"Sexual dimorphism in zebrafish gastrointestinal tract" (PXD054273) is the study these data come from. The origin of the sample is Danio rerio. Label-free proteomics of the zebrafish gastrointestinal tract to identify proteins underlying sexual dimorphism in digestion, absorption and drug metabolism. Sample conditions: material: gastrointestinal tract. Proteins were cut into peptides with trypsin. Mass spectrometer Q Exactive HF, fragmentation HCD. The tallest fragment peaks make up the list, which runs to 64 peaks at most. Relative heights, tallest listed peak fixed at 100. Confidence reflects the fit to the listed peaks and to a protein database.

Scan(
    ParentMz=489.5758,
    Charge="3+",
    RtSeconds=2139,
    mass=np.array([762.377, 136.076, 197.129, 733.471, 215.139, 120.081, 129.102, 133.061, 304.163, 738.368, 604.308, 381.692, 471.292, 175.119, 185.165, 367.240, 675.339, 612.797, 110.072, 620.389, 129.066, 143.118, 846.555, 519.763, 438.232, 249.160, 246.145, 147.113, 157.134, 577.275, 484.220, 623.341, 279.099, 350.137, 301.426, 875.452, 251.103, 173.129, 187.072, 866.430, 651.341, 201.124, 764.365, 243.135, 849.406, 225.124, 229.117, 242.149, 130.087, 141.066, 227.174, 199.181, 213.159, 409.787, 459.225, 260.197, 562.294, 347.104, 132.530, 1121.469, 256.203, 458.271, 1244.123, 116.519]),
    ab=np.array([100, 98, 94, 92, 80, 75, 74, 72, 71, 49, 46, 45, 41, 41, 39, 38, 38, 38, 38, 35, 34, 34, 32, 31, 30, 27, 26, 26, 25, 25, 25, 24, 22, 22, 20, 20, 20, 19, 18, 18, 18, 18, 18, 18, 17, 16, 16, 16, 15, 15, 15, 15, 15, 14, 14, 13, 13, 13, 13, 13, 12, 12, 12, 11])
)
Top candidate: EIADYLSAGKDER
Est. probability: 0.99
Other contenders: none close
PTMs: none; Formula: C62H99N17O24; Theoretical neutral mass: 1465.7049 Da; Precursor error: +0.5 ppm; Share of listed intensity explained: 35%; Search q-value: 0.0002; Source protein: IST1 homolog (ist1, Q7ZVT1); Protein positions: 39-51; Species: Danio rerio; Measured neutral mass: 1465.706 Da; Order taken from the database: E1-I2, G9-D11
Fragment assignments: y1 = 175.119 | y2 = 304.163 | y5 = 604.308 | y6 = 675.339 | y7 = 762.377 | y7^2 = 381.692 | y8 = 875.452 | y8^2 = 438.232 | y9^2 = 519.763 | y10^2 = 577.275 | y11^2 = 612.797 | b2 = 243.135 | b2-18 = 225.124 | a2 = 215.139 | internal-ADY = 350.137 | immonium Y = 136.076